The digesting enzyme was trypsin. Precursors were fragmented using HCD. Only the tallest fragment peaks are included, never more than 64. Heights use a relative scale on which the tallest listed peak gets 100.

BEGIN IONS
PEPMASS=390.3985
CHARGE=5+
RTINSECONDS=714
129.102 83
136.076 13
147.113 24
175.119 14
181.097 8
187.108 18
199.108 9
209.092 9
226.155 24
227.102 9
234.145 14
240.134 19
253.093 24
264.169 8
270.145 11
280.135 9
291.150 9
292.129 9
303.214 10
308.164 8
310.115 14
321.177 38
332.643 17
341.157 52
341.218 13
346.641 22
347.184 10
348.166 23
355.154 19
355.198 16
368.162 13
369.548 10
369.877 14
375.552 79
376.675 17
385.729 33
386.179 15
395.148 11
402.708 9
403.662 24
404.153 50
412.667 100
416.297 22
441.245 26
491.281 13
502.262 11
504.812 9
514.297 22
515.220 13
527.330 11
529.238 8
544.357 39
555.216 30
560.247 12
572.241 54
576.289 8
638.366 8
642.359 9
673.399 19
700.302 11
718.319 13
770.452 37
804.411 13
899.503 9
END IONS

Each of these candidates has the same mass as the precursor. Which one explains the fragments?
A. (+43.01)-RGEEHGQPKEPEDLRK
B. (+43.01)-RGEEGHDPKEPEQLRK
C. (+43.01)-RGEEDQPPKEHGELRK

B ((+43.01)-RGEEGHDPKEPEQLRK).

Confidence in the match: 99%
Annotated peaks:
* 129.102 = y1-H2O
* 147.113 = y1
* 199.108 = int. EP-CO
* 209.092 = int. EP-H2O
* 226.155 = int. PK
* 227.102 = int. EP
* 253.093 = int. HD
* 264.169 = y4-NH3²⁺
* 303.214 = y2
* 310.115 = int. GHD
* 346.641 = b6-NH3²⁺
* 355.154 = b6²⁺
* 355.198 = int. PKE
* 375.552 = y9³⁺
* 385.729 = y6²⁺
* 386.179 = b3
* 403.662 = b7-H2O²⁺
* 404.153 = b7-NH3²⁺
* 412.667 = b7²⁺
* 416.297 = y3
* 441.245 = y7-H2O²⁺
* 514.297 = y8²⁺
* 515.220 = b4
* 527.330 = y4-NH3
* 544.357 = y4
* 555.216 = b5-NH3
* 572.241 = b5
* 673.399 = y5
* 770.452 = y6
* 899.503 = y7